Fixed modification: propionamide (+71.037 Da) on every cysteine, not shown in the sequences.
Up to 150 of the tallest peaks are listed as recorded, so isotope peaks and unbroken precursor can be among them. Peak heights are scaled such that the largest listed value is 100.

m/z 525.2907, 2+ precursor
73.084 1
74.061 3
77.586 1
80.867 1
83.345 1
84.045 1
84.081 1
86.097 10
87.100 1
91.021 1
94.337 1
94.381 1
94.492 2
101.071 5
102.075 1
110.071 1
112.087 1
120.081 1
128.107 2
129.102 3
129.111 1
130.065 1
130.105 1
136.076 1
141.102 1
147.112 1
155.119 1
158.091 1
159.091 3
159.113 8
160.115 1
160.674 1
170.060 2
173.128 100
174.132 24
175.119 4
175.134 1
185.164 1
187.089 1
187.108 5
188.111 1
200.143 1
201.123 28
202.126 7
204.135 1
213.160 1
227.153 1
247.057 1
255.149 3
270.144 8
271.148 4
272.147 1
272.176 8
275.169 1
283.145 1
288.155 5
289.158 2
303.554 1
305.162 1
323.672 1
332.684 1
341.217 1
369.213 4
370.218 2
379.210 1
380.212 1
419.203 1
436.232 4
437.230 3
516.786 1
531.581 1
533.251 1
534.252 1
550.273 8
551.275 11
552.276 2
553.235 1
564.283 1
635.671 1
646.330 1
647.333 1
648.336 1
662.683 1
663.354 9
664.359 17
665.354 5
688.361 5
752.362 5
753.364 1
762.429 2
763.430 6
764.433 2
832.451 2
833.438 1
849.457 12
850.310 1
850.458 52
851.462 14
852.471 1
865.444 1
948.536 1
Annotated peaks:
y1 +R: 175.119
y3 +GF: 379.210
y4 +G: 436.232
y5 +N: 550.273
y6 +L: 663.354
y7 +V: 762.429
y8 +S: 849.457
b2 +TV: 201.123
b3 +S: 288.155
y1-NH3: 158.091
y2-NH3: 305.162
y4-NH3: 419.203
y5-NH3: 533.251
y6-NH3: 646.330
y6-NH3++: 323.672
b3-H2O: 270.144
b4-H2O: 369.213
a1: 74.061
a2: 173.128
int(VS-CO): 159.113
int(VL-CO): 185.164
int(VS): 187.108
int(VL): 213.160
Imm-L/I: 86.097
Imm-R-NH3: 112.087
Imm-F: 120.081
Imm-L/I isotope: 87.100
int(VS-CO) isotope: 160.115
a2 isotope: 174.132
a2 2nd isotope: 175.134
int(VS) isotope: 188.111
b2 isotope: 202.126
b3 isotope: 289.158
b4-H2O isotope: 370.218
Call: TVSVLNGGFR (99%)
Mods: none
Theoretical neutral mass: 1048.5665 Da
Explained intensity: 58%
Cleavages seen: 7 of 9
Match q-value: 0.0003
Source protein: Thiosulfate sulfurtransferase (TST, P00586)
Position in protein: 123-132

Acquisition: The sample was sourced from Bos taurus. Experimental condition: strain: German Holstein; material: kidney cortex and medulla; medium: total mixed ration, 15% crude protein. Cleavage enzyme: trypsin. Measured on Q Exactive HF.